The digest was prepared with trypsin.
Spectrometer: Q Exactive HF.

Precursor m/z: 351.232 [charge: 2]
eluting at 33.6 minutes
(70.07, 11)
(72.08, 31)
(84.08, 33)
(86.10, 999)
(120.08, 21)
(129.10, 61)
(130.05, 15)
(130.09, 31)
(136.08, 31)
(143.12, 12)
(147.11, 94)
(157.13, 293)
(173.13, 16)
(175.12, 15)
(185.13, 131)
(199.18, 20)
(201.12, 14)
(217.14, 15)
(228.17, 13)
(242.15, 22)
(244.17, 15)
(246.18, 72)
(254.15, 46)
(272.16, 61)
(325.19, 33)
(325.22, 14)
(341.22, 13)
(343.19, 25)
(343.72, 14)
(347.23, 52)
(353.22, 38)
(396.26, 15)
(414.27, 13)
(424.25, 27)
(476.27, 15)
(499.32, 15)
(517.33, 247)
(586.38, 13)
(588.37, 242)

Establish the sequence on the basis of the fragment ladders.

Neutral mass 700.449 Da (precursor m/z 351.232, 2+).

y ions in order from the C-terminus, measured from water plus a proton (19.018):
y1 147.11: +128.09 = K
y2 246.18: +99.07 = V
y3 347.23: +101.05 = T
y5 517.33: +170.10 = possibly A + V, or G + L/I (order not shown)
y6 588.37: +71.04 = A
Delta mass, final y ion to intact peptide (MH+): 113.09 = L/I

b series, reading in from the N-terminus, initial value a proton (1.007):
b2 185.13: +184.12 = possibly A + L/I (order not shown)
b3 242.15: +57.02 = G

From b 242.15, y 347.23 and the neutral mass: 113.08 = L/I

For the matched peptide, LAGLTVK, the calculated mass is 700.448 Da. These steps cannot tell L from I.

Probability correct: 99%
Peak assignments:
147.11: y1 +K
246.18: y2 +V
347.23: y3 +T
517.33: y5 +GL
588.37: y6 +A
185.13: b2 +LA
242.15: b3 +G
129.10: y1-H2O
130.09: y1-NH3
228.17: y2-H2O
499.32: y5-H2O
157.13: a2
173.13: internal-TV-CO
201.12: internal-TV
254.15: internal-GLT-H2O
272.16: internal-GLT
343.19: internal-AGLT
72.08: immonium V
84.08: immonium K-NH3
86.10: immonium L/I